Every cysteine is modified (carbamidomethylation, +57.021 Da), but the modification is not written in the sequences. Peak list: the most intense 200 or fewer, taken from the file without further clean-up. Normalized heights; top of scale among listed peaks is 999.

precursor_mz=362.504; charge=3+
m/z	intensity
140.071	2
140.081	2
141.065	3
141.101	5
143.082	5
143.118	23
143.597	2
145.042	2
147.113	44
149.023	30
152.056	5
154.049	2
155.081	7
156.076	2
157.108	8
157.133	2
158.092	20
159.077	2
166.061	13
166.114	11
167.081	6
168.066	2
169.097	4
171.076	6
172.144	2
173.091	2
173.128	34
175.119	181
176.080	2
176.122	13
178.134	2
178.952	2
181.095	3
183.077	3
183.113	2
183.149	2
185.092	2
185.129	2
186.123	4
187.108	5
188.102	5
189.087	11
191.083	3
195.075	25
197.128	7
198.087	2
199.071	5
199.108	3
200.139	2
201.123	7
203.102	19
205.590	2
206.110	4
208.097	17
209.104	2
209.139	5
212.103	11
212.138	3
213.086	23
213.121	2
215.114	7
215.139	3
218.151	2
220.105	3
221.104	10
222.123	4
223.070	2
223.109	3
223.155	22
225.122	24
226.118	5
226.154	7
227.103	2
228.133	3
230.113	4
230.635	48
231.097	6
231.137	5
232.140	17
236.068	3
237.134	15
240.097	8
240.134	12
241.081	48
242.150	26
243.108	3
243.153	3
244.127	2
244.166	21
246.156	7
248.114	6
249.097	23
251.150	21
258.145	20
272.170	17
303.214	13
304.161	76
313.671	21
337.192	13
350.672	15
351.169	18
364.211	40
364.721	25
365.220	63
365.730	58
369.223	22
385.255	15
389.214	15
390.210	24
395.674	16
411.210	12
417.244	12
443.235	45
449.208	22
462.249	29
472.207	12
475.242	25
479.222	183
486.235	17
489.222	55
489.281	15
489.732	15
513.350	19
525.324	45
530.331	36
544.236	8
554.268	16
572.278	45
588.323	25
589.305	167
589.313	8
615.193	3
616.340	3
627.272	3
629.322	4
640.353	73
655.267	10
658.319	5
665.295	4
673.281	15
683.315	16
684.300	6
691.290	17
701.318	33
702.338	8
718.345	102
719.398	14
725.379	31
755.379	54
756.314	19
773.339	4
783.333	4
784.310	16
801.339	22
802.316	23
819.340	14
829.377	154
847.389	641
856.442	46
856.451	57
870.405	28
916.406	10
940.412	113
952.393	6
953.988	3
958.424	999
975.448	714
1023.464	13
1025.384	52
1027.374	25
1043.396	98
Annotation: 175.12: y1, 272.17: y2, 369.22: y3, 525.32: y4, 640.35: y5, 755.38: y6, 870.41: y7, 486.24: y8(2+), 157.11: y1-H2O, 158.09: y1-NH3, 198.09: b2-H2O, 199.07: b2-NH3, 188.10: a2, 176.12: y1 isotope
Putative peptide: NTDDDRPPR
Confidence: 0.90
PTMs: none | Molecular formula: C42H68N16O18 | Calculated monoisotopic mass: 1084.4897 Da | Bonds covered: 8 of 8 | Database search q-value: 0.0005 | Protein's organism: Homo sapiens | Precursor neutral mass: 1084.490 Da

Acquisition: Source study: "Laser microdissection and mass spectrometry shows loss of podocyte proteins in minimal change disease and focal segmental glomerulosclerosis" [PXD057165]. Origin (species): Homo sapiens. Conditions of this sample: material: kidney glomeruli (laser-microdissected, FFPE biopsy); clinical group: membranous nephropathy. enzyme=trypsin. Acquisition was done on Q Exactive.